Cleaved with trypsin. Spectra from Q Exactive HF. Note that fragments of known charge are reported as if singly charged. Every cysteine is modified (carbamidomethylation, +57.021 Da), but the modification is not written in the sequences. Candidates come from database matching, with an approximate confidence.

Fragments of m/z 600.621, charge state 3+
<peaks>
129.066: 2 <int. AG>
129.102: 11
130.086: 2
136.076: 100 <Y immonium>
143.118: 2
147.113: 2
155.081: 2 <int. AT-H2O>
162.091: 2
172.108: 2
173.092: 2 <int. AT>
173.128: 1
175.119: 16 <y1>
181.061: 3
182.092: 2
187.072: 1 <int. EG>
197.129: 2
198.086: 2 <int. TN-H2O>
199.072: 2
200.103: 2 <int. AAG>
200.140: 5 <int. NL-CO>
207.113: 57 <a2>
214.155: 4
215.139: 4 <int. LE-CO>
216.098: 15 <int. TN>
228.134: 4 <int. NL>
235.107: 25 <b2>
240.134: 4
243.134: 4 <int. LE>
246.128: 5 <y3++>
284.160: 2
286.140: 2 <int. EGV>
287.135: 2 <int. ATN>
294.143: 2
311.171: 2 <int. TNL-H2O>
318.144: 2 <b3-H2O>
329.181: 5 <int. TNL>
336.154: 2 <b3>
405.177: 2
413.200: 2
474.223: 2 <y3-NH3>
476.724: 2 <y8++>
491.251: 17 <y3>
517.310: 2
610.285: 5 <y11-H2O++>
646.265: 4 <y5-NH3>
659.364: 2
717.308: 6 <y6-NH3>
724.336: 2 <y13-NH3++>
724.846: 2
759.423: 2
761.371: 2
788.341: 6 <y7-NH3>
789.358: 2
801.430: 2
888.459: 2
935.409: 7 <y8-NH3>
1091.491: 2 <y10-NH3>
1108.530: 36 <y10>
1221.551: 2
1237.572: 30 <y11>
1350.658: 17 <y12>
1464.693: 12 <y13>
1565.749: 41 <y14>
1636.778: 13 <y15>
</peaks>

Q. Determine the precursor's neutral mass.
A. 1798.841 Da, obtained as 3 × (m/z − 1.00728).

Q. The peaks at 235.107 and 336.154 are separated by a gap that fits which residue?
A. The interval measures 101.047 and matches threonine (T), residue mass 101.048.

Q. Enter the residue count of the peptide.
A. 16 residues in total.

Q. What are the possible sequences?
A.
- YATNLEGVFAAGDCRR [confident, 99%]

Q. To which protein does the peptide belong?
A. Glutamate synthase [NADH] (VDGE_06784, A0A444S7W0), residues 2048 to 2063; the same sequence is also encoded elsewhere (other genes: 1).